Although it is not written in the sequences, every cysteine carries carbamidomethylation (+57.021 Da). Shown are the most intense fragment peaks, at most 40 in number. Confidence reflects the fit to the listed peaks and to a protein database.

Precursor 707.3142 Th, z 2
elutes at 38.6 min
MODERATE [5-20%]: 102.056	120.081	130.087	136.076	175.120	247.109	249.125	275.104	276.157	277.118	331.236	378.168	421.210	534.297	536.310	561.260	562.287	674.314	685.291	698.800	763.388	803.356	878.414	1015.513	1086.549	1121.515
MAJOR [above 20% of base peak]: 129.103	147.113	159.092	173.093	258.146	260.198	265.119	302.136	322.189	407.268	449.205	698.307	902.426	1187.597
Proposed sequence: EYGWDKETEEK
P(correct): 0.99
Chemical formula: C62H88N14O24 | Monoisotopic mass: 1412.6096 Da | Precursor mass error: +3.0 ppm | Intensity explained: 46% | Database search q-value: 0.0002 | Protein: Glycerol-3-phosphate dehydrogenase (GUT2, A0A1D8PMP1) | Position in protein: 613-623 | Measured neutral mass: 1412.614 Da | Residues the ladder does not order: E1-Y2, G3-W4, K6-E9
Peaks accounted for: 129.103 = y1-H2O; 265.119 = a2; 147.113 = y1; 698.307 = p-H2O++; 159.092 = imm W; 258.146 = y2-H2O; 136.076 = imm Y; 130.087 = y1-NH3; 698.800 = p-NH3++; 276.157 = y2; 878.414 = y7; 561.260 = y9++; 1121.515 = y9; 275.104 = b2-H2O; 102.056 = a1; 763.388 = y6
Probably co-isolated: KVTAIVESPEGER, 2+, precursor 707.88. Ions: 175.120 = y1; 674.314 = y6; 803.356 = y7; 902.426 = y8; 1015.513 = y9; 1086.549 = y10; 1187.597 = y11

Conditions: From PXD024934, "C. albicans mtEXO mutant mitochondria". The biological material was derived from Candida albicans. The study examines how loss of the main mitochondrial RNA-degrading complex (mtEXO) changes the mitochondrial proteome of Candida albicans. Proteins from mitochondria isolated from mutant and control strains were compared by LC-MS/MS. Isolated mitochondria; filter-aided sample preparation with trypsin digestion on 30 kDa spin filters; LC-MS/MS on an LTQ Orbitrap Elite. Sample details: material: isolated mitochondria; extract: FASP trypsin digest. Protein digestion was performed with trypsin. Fragmentation by HCD; spectra measured on LTQ Orbitrap Elite.